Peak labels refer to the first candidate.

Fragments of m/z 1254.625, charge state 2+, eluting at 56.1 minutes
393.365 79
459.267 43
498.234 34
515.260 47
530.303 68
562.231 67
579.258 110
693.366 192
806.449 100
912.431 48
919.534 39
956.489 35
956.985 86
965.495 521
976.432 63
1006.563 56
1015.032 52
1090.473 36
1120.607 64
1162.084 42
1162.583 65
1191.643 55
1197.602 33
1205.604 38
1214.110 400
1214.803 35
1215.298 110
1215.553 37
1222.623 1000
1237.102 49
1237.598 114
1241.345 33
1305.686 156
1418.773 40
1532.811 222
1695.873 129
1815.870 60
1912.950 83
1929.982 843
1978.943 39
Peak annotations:
| m/z | ion |
|---|---|
| 459.267 | y4 |
| 530.303 | y5 +A |
| 693.366 | y6 +Y |
| 806.449 | y7 +I |
| 919.534 | y8 +I |
| 1006.563 | y9 +S |
| 1120.607 | y10 +N |
| 1191.643 | y11 +A |
| 1305.686 | y12 +N |
| 1418.773 | y13 +L |
| 1532.811 | y14 +N |
| 1695.873 | y15 +Y |
| 1929.982 | y17 +PH |
| 965.495 | y17²⁺ |
| 1015.032 | y18²⁺ +V |
| 1162.084 | y20²⁺ +M(ox)F |
| 1197.602 | y21²⁺ +A |
| 579.258 | b5 |
| 976.432 | b8 +PHY |
| 1090.473 | b9 +N |
| 1815.870 | b16 |
| 1978.943 | b17 +Y |
| 1912.950 | y17-NH3 |
| 956.489 | y17-H2O²⁺ |
| 956.985 | y17-NH3²⁺ |
| 515.260 | b5-CH4SO |
| 562.231 | b5-NH3 |
| 912.431 | b8-CH4SO |
| 1222.623 | precursor-CH4SO²⁺ |
| 1162.583 | y20²⁺+i |
Leading candidate: NAM(ox)FVPHYNLNANSIIYALNGR, probability 0.99
Intensity explained: 83%; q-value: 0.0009; Neutral mass: 2507.235 Da

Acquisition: The digestion used trypsin. Spectra were acquired by CID fragmentation; the instrument was LTQ Orbitrap.